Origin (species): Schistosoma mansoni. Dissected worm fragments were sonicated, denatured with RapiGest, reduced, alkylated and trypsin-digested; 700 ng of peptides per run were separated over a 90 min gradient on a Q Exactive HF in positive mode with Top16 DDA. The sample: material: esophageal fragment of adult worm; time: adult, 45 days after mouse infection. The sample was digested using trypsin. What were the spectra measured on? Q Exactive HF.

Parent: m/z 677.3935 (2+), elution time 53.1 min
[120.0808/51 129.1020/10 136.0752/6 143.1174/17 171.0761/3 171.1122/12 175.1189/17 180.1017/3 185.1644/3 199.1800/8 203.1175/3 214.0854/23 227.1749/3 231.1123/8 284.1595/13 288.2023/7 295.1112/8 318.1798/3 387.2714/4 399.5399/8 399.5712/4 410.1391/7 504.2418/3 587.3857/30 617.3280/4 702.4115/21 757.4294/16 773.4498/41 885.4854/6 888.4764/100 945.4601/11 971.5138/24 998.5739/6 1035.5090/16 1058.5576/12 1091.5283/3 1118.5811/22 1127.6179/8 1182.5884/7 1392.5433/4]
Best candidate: IIELQGAVNQLR 90%
PTMs: none | Monoisotopic mass: 1352.7776 Da | Precursor mass error: -3.8 ppm | Bond coverage: 6 of 11 | Source protein: Ribosome-binding protein 1 (Ribosome receptor protein) (MRRp), putative (A0A3Q0KSW7) | Organism: Schistosoma mansoni | Neutral mass: 1352.772 Da
Peak annotations:
175.1189 y1
199.1800 a2
227.1749 b2
288.2023 y2
757.4294 y7
885.4854 y8
998.5739 y9
1127.6179 y10
Likely interfering peptide: AVFM[Oxidation]DADTVVLR (2+), giving b2 171.1122, b3 318.1798, y3 387.2714, y5 587.3857, y6 702.4115, y7 773.4498, y8 888.4764, y9 1035.5090